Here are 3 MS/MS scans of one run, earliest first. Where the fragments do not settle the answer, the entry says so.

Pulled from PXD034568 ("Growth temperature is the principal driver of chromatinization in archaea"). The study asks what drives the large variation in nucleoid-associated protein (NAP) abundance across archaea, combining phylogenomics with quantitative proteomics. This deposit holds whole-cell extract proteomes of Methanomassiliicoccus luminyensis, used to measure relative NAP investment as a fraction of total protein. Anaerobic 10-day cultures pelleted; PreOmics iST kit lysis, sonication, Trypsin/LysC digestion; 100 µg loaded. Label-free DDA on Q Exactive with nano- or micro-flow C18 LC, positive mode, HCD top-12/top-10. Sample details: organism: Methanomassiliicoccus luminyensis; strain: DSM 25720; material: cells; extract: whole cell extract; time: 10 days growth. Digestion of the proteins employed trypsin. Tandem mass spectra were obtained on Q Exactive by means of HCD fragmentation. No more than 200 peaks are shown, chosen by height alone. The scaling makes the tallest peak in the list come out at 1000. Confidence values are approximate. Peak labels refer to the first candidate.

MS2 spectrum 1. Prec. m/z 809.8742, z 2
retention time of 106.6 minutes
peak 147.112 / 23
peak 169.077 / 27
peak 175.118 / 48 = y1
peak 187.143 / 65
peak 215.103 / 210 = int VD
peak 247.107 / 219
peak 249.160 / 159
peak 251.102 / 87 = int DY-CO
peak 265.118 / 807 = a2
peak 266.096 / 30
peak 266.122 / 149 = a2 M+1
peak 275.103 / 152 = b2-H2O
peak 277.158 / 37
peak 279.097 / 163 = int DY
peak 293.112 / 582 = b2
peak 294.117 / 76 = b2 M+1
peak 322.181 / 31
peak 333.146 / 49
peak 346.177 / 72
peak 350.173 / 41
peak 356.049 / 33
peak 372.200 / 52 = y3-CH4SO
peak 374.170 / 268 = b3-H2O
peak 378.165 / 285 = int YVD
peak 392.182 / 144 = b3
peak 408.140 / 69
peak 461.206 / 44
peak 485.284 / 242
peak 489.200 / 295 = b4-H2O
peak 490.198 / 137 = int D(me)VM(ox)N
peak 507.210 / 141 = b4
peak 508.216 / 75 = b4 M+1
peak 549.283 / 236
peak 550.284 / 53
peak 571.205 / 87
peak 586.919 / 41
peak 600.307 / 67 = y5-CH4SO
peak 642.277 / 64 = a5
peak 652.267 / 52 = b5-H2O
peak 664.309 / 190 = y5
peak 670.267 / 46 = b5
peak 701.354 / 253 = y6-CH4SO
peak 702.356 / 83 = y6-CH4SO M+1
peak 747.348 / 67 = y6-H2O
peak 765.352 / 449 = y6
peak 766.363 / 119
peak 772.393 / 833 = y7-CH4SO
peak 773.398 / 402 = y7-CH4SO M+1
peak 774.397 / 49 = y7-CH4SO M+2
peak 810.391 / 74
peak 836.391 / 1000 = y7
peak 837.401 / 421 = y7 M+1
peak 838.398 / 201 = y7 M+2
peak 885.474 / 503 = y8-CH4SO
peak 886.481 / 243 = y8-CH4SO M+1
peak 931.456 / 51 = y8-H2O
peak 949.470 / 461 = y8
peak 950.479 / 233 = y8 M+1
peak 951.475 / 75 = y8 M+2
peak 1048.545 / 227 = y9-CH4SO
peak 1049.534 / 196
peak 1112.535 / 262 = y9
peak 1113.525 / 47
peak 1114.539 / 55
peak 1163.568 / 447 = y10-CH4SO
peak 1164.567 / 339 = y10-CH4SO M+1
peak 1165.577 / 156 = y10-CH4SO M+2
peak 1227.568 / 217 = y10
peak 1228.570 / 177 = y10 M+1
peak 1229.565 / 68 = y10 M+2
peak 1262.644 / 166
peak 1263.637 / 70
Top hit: EYVDYIATD(me)VM(ox)NR, probability 0.75 or EYVDYIATDVM(ox)NR(me), probability 0.05
The fragments leave the site open.

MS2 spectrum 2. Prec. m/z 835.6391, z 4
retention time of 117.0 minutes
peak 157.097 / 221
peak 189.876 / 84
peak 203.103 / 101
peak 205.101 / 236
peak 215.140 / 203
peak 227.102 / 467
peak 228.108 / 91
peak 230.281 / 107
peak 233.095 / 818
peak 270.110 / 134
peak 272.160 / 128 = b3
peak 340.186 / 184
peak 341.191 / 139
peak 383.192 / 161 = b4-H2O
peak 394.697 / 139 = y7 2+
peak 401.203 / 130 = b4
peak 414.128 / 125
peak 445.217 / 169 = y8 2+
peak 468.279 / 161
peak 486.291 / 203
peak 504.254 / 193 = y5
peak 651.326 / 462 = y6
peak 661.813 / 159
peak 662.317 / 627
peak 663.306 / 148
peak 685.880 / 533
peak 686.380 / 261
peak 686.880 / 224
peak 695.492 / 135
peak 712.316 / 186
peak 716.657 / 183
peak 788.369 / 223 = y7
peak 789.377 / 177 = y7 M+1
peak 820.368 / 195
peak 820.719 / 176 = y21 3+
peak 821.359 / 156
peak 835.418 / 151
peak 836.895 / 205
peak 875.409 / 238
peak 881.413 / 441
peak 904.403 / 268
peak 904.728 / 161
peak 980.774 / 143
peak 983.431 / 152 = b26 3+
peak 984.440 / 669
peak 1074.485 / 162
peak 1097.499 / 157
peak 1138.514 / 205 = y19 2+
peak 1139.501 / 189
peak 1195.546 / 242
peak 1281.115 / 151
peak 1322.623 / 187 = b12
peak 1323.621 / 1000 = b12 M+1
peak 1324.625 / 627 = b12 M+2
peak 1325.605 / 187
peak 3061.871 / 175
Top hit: LGTEINSYALEMYERYPAAM(ox)ETHFGGSQR selected as M+2, probability 0.70 or LGTEINSYALEM(ox)YERYPAAMETHFGGSQR selected as M+2, probability 0.20
The fragments leave the site open.

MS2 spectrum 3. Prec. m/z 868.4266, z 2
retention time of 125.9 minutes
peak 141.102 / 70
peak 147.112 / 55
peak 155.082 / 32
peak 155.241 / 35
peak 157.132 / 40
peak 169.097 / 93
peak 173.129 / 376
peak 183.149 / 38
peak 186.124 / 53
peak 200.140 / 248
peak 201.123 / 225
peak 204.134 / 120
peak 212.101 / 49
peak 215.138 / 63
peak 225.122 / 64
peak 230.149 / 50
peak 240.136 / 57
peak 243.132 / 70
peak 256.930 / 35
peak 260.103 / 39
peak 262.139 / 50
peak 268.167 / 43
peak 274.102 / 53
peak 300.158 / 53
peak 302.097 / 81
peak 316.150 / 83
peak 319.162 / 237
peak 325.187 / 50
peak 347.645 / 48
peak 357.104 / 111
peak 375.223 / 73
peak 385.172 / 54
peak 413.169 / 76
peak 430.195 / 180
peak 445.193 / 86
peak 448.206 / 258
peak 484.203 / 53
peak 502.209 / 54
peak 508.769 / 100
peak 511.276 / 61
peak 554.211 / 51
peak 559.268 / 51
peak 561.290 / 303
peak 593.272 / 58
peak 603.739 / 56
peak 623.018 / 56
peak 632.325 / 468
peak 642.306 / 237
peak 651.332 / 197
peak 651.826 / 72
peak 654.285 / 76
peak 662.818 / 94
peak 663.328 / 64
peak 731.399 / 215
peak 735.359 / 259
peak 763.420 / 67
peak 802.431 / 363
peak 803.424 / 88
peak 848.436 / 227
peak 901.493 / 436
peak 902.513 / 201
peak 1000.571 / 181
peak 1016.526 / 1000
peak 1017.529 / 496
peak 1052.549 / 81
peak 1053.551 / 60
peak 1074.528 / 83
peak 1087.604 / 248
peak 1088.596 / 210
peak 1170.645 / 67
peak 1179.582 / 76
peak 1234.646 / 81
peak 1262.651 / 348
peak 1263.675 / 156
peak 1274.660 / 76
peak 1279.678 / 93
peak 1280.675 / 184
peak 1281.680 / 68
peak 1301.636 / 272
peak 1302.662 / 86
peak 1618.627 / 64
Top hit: no confident match